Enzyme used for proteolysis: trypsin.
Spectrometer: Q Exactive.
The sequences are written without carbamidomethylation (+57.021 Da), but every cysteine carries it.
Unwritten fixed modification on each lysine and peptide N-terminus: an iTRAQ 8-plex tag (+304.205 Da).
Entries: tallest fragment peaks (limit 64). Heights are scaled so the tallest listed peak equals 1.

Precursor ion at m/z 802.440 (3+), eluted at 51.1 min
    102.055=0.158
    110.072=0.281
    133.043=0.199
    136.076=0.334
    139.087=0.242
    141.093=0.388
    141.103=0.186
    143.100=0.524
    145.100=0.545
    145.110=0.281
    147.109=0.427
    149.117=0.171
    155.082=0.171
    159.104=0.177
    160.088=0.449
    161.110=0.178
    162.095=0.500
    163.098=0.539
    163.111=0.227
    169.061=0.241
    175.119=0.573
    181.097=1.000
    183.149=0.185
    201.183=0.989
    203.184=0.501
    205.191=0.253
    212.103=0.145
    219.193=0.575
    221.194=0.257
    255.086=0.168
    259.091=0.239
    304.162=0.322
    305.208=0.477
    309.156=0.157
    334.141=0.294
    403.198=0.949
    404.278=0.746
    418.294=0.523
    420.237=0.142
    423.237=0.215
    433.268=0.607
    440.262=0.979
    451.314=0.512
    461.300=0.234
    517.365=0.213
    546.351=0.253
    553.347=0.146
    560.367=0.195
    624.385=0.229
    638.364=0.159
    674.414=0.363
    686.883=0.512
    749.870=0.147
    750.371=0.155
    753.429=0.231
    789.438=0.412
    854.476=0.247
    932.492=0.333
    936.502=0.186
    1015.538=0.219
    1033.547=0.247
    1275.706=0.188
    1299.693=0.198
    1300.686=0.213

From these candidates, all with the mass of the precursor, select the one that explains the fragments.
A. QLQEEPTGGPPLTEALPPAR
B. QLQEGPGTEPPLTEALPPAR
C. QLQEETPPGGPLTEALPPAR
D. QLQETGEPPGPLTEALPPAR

C; QLQEETPPGGPLTEALPPAR.

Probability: 99%
Assigned peaks: y1 175.119, y4 440.262, y5 553.347, y6 624.385, y7 753.429, y8 854.476, y13 1275.706, y13^2 638.364, y14^2 686.883, b1 433.268, b2 546.351, b3 674.414, b5 932.492, b6 1033.547, y4-NH3 423.237, b6-H2O 1015.538, internal PGG 212.103, internal PPGG 309.156, Imm-E 102.055